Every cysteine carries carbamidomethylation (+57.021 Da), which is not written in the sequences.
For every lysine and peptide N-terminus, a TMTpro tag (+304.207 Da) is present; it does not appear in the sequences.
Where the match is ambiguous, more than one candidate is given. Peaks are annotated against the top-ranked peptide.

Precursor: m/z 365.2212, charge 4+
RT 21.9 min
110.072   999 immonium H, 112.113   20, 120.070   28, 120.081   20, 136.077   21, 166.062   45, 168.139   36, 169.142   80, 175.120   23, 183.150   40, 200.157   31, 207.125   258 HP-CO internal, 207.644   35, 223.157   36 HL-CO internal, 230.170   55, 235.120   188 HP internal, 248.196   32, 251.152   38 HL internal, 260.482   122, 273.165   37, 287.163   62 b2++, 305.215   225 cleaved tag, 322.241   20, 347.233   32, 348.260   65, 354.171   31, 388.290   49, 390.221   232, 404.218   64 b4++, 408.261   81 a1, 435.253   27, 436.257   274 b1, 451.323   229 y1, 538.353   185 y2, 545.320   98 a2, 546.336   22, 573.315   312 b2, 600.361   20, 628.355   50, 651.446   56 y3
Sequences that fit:
  MHPHLSK 98%
Modifications: only the fixed ones
Molecular formula: C53[13C]14H110N14[15N]4O15S
Calculated mass: 1456.8470 Da
Precursor mass error: +6.0 ppm
Intensity explained: 73%
Cleavages seen: 5 of 6
Taxon: Mus musculus
Order taken from the database: P3-H4

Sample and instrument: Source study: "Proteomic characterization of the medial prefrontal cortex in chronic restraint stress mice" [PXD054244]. Sample: Mus musculus. Experimental condition: material: medial prefrontal cortex. Protease: trypsin. Analysis was carried out on Orbitrap Fusion Lumos.